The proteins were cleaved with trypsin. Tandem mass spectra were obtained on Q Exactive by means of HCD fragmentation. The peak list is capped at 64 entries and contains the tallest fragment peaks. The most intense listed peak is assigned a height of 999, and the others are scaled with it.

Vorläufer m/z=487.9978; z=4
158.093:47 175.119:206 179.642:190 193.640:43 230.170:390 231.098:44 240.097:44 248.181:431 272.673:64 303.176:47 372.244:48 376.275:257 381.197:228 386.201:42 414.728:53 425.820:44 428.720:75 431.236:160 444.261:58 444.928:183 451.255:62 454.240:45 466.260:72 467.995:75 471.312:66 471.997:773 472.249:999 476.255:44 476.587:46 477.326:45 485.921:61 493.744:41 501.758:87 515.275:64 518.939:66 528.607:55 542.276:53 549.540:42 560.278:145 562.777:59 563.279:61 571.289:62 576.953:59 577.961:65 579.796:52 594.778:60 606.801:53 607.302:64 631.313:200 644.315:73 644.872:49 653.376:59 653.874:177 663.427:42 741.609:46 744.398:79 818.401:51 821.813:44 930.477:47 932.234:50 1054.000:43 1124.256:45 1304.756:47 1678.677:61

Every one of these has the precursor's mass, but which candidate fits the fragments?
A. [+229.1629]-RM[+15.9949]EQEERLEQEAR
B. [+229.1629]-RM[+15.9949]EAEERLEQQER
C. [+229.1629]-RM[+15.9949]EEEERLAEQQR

C, sequence [+229.1629]-RM[+15.9949]EEEERLAEQQR. b and y ion matches: 4 for A, 4 for B and 10 for C.

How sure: confident, 99%
Assignments: 175.12: y1; 303.18: y2; 431.24: y3; 560.28: y4; 631.31: y5; 744.40: y6; 515.28: y8²⁺; 579.80: y9²⁺; 644.32: y10²⁺; 193.64: b1²⁺; 158.09: y1-NH3; 571.29: y9-NH3²⁺; 594.78: b7-NH3²⁺; 472.00: p-CH4SO⁴⁺; 230.17: cleaved tag; 472.25: p-CH4SO⁴⁺ isotope